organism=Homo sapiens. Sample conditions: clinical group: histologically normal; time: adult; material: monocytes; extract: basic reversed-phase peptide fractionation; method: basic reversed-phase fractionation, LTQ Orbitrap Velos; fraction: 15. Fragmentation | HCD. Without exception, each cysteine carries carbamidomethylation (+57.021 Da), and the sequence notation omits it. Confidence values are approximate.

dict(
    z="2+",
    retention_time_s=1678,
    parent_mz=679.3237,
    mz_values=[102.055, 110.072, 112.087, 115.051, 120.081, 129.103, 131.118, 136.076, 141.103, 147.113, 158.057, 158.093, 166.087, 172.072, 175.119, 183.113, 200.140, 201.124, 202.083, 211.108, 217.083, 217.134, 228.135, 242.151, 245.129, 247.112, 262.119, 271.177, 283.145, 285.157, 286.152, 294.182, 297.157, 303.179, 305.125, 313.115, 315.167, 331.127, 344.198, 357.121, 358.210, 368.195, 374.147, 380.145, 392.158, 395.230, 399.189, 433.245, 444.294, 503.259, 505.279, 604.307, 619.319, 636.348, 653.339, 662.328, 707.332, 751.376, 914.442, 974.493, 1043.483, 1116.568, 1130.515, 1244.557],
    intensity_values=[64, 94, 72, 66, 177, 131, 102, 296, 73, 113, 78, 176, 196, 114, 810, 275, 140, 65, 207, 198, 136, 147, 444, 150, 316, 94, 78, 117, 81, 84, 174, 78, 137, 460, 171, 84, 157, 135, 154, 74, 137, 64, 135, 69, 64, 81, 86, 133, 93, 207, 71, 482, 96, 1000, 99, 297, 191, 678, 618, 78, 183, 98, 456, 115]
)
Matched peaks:
175.119  y1+ +R
303.179  y2+ +Q
503.259  y4+ +AE
604.307  y5+ +T
751.376  y6+ +F
914.442  y7+ +Y
1043.483  y8+ +E
1130.515  y9+ +S
1244.557  y10+ +N
228.135  b2+ +IN
315.167  b3+ +S
158.093  y1-NH3+
286.152  y2-NH3+
211.108  b2-NH3+
297.157  b3-H2O+
200.140  a2+
202.083  internal NS
217.083  internal SE
313.115  internal NSE-H2O
331.127  internal NSE
380.145  internal SEY
102.055  E immonium
112.087  R-NH3 immonium
120.081  F immonium
136.076  Y immonium
Best hit: INSEYFTAEQR (0.99)
Modifications: none
Calculated mass: 1356.6310 Da
Precursor error: +1.4 ppm
Intensity explained: 55%
Protein match: Plectin (PLEC, Q15149)
Position in protein: 3065-3075
Observed mass: 1356.633 Da
Residues whose order the peaks leave open: A8-E9